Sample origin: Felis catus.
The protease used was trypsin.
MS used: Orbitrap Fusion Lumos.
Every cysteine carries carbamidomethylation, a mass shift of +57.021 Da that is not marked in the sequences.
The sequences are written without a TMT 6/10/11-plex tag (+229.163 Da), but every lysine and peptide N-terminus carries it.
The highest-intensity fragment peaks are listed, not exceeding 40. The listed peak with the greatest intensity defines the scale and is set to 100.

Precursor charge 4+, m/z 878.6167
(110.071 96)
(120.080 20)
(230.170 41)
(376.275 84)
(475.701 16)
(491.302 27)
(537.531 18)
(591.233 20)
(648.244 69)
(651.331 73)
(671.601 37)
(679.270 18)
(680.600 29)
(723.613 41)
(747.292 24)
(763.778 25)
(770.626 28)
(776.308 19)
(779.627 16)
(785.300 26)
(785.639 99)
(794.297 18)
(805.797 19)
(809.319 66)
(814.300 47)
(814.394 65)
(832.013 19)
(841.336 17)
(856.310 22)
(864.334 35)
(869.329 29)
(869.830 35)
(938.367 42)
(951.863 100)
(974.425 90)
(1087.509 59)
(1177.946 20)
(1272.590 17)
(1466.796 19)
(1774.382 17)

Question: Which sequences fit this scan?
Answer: CCEDRDDDCATQFHEANALCYCDK (99%)

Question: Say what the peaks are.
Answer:
376.275	y1
491.302	y2
651.331	y3
814.394	y4
974.425	y5
1087.509	y6
1272.590	y8
679.270	b3
794.297	b4
475.701	b5++
648.244	b8++
763.778	b10++
814.300	b11++
951.863	b13++
680.600	b14+++
723.613	b15+++
747.292	b16+++
785.300	b17+++
869.329	b12-H2O++
110.071	H immonium
120.080	F immonium
230.170	cleaved tag
869.830	b12-H2O++ 13C

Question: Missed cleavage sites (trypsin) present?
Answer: 1 left uncut: after R5.

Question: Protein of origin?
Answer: SMB domain-containing protein (TINAG, A0ABI7X2L2), residues 59 to 82.

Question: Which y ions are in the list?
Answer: y1, y2, y3, y4, y5, y6 and y8.